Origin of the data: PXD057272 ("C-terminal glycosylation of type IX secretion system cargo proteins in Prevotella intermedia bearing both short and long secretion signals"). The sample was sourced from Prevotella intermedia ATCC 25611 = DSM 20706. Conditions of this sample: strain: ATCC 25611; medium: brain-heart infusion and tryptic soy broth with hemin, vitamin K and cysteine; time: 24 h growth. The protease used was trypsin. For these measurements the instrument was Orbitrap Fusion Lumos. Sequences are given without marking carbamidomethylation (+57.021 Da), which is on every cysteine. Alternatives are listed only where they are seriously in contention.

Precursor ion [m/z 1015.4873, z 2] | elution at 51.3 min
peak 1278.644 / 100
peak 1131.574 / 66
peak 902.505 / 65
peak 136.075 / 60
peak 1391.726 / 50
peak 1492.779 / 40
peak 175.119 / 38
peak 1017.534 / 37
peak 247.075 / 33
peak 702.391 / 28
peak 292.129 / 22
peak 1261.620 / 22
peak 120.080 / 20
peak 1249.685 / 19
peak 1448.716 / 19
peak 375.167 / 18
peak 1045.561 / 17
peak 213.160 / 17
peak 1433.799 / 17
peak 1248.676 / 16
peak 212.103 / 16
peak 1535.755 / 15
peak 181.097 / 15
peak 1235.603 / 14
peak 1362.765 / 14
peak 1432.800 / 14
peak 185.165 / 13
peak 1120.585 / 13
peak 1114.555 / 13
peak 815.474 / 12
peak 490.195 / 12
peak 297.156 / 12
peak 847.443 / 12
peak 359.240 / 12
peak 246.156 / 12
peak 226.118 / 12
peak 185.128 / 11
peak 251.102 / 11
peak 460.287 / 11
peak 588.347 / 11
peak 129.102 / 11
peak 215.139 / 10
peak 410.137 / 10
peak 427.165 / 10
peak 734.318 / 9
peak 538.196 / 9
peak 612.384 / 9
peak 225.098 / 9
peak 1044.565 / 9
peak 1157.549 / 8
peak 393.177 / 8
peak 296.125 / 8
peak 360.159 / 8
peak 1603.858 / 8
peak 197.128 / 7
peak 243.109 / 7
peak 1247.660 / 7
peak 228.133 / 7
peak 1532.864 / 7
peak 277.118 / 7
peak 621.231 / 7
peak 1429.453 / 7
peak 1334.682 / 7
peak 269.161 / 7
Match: MDYQTLFNDSINQTLAR
Confidence: 99%
Mods: none | Calculated monoisotopic mass: 2028.9575 Da | Precursor error: +1.3 ppm | Explained intensity: 66% | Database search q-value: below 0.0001 | Neutral mass: 2028.960 Da | Order taken from the database: M1-D2
Assigned peaks:
175.119 y1
246.156 y2
359.240 y3
460.287 y4
588.347 y5
702.391 y6
815.474 y7
902.505 y8
1017.534 y9
1131.574 y10
1278.644 y11
1391.726 y12
1492.779 y13
247.075 b2
410.137 b3
538.196 b4
1114.555 y10-NH3
1261.620 y11-NH3
621.231 b5-H2O
734.318 b6-H2O
185.128 LA internal
197.128 TL-H2O internal
215.139 TL internal
228.133 IN internal
243.109 NQ internal
292.129 YQ internal
375.167 YQT-H2O internal
393.177 YQT internal
120.080 immonium F
136.075 immonium Y